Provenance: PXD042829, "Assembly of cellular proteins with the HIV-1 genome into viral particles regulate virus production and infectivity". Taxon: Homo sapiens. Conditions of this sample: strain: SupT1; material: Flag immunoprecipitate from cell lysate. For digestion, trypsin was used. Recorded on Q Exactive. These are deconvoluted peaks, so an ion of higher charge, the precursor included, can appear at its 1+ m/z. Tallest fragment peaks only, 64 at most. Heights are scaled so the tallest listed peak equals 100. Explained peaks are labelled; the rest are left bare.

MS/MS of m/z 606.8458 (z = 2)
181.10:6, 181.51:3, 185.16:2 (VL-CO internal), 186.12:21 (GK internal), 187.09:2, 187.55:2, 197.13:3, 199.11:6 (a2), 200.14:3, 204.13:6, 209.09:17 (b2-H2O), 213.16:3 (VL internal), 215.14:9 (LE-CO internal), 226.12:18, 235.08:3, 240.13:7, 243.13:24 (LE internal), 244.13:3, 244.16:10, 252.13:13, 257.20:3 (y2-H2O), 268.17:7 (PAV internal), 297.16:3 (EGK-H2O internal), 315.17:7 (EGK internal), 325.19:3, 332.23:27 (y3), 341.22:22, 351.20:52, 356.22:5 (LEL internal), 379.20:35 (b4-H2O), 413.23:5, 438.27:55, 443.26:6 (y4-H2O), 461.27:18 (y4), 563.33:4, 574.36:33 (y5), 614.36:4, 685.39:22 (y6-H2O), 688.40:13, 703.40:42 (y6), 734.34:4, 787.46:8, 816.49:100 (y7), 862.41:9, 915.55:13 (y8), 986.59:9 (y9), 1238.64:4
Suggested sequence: EPAVLELEGKK - 99%
Modifications: none
Formula: C54H93N13O18
Explained intensity: 61%
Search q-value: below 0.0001
Organism: Homo sapiens
Measured neutral mass: 1211.677 Da
Stretches of unproven order: E1-P2, G9-K11